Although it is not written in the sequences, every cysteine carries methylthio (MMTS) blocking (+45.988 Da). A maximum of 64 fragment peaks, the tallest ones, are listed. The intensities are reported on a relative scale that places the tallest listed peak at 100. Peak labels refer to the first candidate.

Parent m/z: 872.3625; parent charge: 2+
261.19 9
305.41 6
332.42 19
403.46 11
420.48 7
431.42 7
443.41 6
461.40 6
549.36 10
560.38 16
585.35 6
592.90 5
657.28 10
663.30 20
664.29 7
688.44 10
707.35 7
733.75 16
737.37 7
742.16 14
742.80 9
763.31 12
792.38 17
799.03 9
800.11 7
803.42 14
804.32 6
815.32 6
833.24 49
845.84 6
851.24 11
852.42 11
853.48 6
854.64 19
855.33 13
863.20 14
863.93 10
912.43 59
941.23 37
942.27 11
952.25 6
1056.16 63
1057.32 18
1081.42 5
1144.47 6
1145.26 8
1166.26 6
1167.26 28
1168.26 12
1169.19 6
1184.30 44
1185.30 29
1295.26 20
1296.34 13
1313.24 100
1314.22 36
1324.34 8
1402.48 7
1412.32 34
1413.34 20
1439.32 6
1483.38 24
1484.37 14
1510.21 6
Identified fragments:
  261.19 b2
  431.42 b4
  549.36 y5
  560.38 b5
  592.90 y10^2
  657.28 y11^2
  663.30 y6
  664.29 y6+i
  688.44 b6
  742.16 y13^2
  792.38 y7
  799.03 y14^2
  803.42 b7
  804.32 b7+i
  863.20 precursor-H2O^2
  941.23 y8
  942.27 y8+i
  952.25 b8
  1056.16 y9
  1057.32 y9+i
  1081.42 b9
  1166.26 y10-H2O
  1184.30 y10
  1185.30 y10+i
  1295.26 y11-H2O
  1296.34 y11-H2O+i
  1313.24 y11
  1314.22 y11+i
  1324.34 b11
  1412.32 y12
  1413.34 y12+i
  1439.32 b12
  1483.38 y13
  1484.37 y13+i
Rank 1: FLAVEQDCENEDASK [very strong, 99%]
Mods: only the fixed ones | Chemical formula: C71H110N18O29S2 | Calculated mass: 1742.7128 Da | Intensity explained: 63% | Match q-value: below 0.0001 | Source protein: Uncharacterized protein (BEMITA_LOCUS7900, A0A9P0ABJ0) | Measured neutral mass: 1742.710 Da | Residues whose order the peaks leave open: A13-K15

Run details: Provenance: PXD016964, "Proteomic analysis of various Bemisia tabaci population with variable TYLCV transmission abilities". Taxonomy: Bemisia tabaci. Experimental condition: material: whole adult insects; medium: cotton seedlings. Peptides were produced with trypsin as the protease. The measurements were made on LTQ Orbitrap Velos. Low-resolution MS/MS; allow 0.5 m/z on fragment masses.